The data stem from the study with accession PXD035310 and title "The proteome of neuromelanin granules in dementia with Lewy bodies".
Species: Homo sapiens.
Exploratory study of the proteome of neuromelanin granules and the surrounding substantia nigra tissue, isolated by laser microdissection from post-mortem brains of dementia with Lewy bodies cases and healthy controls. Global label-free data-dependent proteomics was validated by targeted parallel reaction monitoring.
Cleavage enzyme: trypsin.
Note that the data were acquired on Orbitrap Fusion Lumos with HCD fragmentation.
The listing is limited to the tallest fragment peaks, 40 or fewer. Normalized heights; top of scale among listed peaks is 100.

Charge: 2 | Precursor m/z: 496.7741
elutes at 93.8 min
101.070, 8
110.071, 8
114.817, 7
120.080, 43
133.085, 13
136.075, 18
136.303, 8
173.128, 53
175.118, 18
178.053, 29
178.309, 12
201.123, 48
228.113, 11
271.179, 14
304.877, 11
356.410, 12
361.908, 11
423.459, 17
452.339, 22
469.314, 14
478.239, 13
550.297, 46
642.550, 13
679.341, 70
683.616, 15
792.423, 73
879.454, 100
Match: LSLEDLFR (prob. 0.99)
Chemical formula: C45H73N11O14; Theoretical neutral mass: 991.5338 Da; Error: -0.2 ppm; Explained intensity: 64%; Species: Homo sapiens; Neutral mass: 991.534 Da; Order taken from the database: D5-F7
Annotation: Imm-F at 120.080; a2 at 173.128; y1 at 175.118; b2 at 201.123; y4 at 550.297; y5 at 679.341; y6 at 792.423; y7 at 879.454